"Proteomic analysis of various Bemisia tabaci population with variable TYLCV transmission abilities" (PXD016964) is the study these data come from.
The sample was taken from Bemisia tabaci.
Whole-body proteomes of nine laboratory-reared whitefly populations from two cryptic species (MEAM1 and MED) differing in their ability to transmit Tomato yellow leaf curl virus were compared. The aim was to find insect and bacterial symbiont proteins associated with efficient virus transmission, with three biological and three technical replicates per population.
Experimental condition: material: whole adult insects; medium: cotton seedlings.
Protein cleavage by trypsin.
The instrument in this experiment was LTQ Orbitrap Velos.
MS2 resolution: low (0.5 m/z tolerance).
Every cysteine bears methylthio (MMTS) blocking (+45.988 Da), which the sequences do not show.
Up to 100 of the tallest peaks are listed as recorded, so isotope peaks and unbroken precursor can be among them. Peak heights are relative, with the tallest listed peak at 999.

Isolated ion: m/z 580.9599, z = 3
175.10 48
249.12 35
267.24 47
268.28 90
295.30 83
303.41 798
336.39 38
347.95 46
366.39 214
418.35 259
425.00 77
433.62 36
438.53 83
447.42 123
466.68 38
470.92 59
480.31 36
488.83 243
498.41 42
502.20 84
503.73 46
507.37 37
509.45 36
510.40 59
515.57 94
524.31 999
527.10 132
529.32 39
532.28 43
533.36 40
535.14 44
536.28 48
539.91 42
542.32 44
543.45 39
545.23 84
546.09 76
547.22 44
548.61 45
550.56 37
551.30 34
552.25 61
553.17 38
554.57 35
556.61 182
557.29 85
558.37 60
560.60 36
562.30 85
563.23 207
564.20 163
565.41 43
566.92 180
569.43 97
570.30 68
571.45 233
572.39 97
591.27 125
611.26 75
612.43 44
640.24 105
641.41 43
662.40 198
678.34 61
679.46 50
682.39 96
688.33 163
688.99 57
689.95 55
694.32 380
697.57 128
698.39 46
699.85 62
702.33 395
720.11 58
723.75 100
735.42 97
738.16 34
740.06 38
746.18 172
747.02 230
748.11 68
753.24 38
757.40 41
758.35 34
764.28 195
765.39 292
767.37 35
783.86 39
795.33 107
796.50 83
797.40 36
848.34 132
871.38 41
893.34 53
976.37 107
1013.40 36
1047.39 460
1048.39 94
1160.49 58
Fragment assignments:
y1 175.10
y3 303.41
y4 418.35
y6 694.32
y7 765.39
y8 893.34
y8++ 447.42
y9++ 503.73
y10++ 532.28
y12++ 640.24
y13++ 688.33
y14++ 723.75
b2 295.30
b5 591.27
b6 678.34
b7 735.42
b8 848.34
b9 976.37
b9++ 488.83
b10 1047.39
b10++ 524.31
b11 1160.49
b12++ 662.40
y11-H2O++ 566.92
y5-H2O or a5 563.23
b10 isotope 1048.39
Sequences that fit:
1. FFAPQSGLQAIYDGAR: very strong, 99%
Elemental formula: C80H117N21O23
Calculated mass: 1739.8631 Da
Explained intensity: 50%
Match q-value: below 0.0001
Measured neutral mass: 1739.858 Da
Order taken from the database: G14-A15